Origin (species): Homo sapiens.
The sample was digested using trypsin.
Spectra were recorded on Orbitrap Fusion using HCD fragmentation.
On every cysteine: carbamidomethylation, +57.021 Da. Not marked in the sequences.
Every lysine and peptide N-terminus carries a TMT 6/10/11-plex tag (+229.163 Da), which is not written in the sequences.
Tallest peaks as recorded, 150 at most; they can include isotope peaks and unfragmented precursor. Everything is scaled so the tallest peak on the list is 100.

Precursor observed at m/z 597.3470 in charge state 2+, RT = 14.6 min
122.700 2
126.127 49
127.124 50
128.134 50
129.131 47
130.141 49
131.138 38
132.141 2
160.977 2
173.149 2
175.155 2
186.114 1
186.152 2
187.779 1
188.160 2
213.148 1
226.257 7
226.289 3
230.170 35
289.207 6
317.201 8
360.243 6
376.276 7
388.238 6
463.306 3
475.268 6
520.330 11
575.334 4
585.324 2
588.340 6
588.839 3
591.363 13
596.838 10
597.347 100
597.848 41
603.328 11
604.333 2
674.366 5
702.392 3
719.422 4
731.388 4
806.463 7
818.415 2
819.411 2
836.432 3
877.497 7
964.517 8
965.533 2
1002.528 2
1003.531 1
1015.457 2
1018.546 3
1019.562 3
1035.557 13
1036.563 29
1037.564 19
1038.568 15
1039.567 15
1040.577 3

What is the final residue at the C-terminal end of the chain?
Lysine, written K.

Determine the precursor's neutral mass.
Neutral mass: 1192.679 Da; formula: (m/z − 1.00728) × 2.

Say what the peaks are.
reporter at 126.127, reporter at 127.124, reporter at 128.134, reporter at 129.131, reporter at 130.141, reporter at 131.138, reporter M+1 at 132.141, whole tag at 230.170, a1 at 289.207, b1 at 317.201, a2 at 360.243, y1 at 376.276, b2 at 388.238, y2 at 463.306, b3 at 475.268, y3 at 520.330, a4 at 575.334, b4-H2O at 585.324, prec-H2O^2+ at 588.340, prec-H2O^2+ M+1 at 588.839, y4 at 591.363, prec^2+ at 597.347, prec^2+ M+1 at 597.848, b4 at 603.328, b4 M+1 at 604.333, b5 at 674.366, y5-NH3 at 702.392, y5 at 719.422, b6 at 731.388, y6 at 806.463, b7 at 818.415, y7 at 877.497

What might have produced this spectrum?
SASQAGSK
P(correct): 99%